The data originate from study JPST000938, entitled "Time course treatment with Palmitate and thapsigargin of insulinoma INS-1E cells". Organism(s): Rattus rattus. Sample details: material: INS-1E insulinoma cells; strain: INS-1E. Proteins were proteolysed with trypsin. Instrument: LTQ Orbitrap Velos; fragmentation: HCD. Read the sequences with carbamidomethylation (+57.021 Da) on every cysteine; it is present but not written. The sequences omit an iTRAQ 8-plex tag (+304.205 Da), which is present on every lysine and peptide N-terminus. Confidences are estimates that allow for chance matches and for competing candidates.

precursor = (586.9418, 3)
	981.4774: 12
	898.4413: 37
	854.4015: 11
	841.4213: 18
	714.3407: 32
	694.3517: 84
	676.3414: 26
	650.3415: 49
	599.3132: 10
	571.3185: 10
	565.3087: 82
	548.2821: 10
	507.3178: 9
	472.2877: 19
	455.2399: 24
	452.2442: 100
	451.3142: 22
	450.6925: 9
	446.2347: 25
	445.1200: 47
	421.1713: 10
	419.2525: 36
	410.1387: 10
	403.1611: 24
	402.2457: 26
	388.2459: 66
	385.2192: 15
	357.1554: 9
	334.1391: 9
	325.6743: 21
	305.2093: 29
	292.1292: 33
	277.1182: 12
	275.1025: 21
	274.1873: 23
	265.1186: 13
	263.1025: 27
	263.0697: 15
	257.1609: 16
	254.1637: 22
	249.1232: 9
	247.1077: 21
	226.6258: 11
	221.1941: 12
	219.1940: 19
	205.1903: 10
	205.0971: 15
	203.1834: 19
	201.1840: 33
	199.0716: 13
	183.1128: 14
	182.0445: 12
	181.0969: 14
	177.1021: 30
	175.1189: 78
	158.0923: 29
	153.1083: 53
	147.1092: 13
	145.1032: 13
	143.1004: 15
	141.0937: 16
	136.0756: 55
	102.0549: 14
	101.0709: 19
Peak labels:
  175.1189 y1
  274.1873 y2
  402.2457 y3
  565.3087 y4
  694.3517 y5
  841.4213 y6
  898.4413 y7
  452.2442 b1
  599.3132 b2
  714.3407 b3
  158.0923 y1-NH3
  257.1609 y2-NH3
  385.2192 y3-NH3
  548.2821 y4-NH3
  676.3414 y5-H2O
  981.4774 y8-CH4SO
  650.3415 b3-CH4SO
  854.4015 b5-CH4SO
  571.3185 a2
  177.1021 int(GF-CO)
  205.0971 int(GF)
  249.1232 int(FE-CO)
  263.0697 int(DM(+15.99))
  263.1025 int(FD)
  277.1182 int(FE)
  292.1292 int(YQ)
  334.1391 int(GFE)
  403.1611 int(EYQ-H2O)
  410.1387 int(FDM(+15.99))
  421.1713 int(EYQ)
  101.0709 imm(Q)
  102.0549 imm(E)
  136.0756 imm(Y)
  305.2093 intact tag
Leading candidate: M(+15.99)FDM(+15.99)GFEYQVR (99%)
Molecular formula: C71[13C]7H115N18[15N]O23S2
Mass error: -1.4 ppm
Bonds covered: 10 of 10
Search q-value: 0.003
Residues the ladder does not order: none